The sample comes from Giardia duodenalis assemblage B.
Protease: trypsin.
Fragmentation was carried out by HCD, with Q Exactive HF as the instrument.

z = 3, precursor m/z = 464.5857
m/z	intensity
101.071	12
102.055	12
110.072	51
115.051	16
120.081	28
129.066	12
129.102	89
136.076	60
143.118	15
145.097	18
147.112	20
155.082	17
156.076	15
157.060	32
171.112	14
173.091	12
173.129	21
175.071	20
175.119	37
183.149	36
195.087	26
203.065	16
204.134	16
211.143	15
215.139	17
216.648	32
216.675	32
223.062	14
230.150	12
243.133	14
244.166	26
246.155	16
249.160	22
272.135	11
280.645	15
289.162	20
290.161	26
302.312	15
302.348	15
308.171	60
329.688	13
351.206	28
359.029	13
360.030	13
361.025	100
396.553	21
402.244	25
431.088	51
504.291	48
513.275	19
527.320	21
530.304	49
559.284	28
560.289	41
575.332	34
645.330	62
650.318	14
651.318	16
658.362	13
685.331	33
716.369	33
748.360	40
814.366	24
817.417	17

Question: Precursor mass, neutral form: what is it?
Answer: Computed: 1390.735 Da. Method: (m/z − 1.00728) × 3.

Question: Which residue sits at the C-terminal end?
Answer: Residue: arginine (R).

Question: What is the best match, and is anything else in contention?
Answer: HGLPVATADQINR (confidence 0.99)

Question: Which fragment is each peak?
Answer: 101.071: imm. Q; 110.072: imm. H; 175.119: y1; 195.087: b2; 272.135: y2-NH3; 289.162: y2; 290.161: b3-H2O; 308.171: b3; 329.688: b7-H2O²⁺; 402.244: y3; 504.291: b5; 513.275: y4-NH3; 530.304: y4; 575.332: b6; 645.330: y5; 658.362: b7-H2O; 716.369: y6; 817.417: y7

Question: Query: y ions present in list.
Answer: y1, y2, y3, y4, y5, y6 and y7.

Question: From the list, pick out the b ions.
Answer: b2, b3, b5 and b6.

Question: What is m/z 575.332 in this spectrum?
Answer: m/z 575.332 represents b6, namely the first 6 residues (HGLPVA), charge 1+.

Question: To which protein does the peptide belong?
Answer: Protein 21.1 (QR46_1001, A0A132NY03), residues 183 to 195.